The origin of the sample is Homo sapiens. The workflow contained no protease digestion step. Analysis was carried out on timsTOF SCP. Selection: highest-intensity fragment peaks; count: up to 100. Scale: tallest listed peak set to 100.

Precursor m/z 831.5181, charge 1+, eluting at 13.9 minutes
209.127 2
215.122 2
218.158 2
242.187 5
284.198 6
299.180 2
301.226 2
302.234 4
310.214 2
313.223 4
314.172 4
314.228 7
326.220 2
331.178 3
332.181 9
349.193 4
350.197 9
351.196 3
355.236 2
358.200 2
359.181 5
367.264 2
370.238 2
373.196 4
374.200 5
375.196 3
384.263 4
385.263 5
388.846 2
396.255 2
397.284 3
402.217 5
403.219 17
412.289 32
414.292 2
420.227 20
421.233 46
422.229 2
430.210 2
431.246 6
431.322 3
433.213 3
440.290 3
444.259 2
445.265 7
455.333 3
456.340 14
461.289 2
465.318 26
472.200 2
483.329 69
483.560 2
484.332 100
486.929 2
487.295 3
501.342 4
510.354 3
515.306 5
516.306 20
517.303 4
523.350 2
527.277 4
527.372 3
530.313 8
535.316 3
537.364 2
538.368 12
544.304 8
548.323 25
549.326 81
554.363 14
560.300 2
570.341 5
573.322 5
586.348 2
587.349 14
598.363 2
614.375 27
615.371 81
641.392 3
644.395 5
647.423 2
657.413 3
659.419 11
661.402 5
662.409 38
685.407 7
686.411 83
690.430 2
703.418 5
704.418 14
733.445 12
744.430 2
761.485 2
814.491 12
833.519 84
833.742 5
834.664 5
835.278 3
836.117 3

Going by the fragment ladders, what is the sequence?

A neutral mass of 830.511 Da follows from the precursor at m/z 831.5181 with charge 1+.

y-ion series, C-terminus onward, starting at 19.018 (water plus a proton):
y2 218.158: +199.140 = a mass that would fit A + K
y3 349.193: +131.035 = M
y4 420.227: +71.034 = A
y5 548.323: +128.096 = K
y6 661.402: +113.079 = L/I
Last y ion to MH+: 170.12 = a mass that would fit A + V, or G + L/I

b series, N-terminal residue first, counted from a proton (1.007):
b ion 284.198: +283.191 = residues left unassigned
b ion 412.289: +128.091 = K
b ion 483.329: +71.040 = A
b ion 614.375: +131.046 = M
b ion 685.407: +71.032 = A
How far from the last b ion to MH+ minus water? 128.10 = K

Reading, N- to C-terminus: [gap 170.12]LKAMAK (unresolved stretches are given as masses). L = Leu or Ile.

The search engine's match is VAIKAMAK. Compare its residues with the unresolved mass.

Gap 170.12 -> VA (170.106)
Total: 830.505 Da calculated, 830.511 Da from the precursor.

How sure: 99%
Annotated peaks: {"218.16": "y2", "284.20": "b3", "313.22": "int AIK", "331.18": "y3-H2O", "349.19": "y3", "384.26": "int AIKA", "402.22": "y4-H2O", "412.29": "b4", "420.23": "y4", "444.26": "int IKAM", "455.33": "a5", "465.32": "b5-H2O", "483.33": "b5", "548.32": "y5", "614.38": "b6", "644.40": "y6-NH3", "657.41": "a7", "661.40": "y6", "685.41": "b7", "814.49": "precursor-NH3"}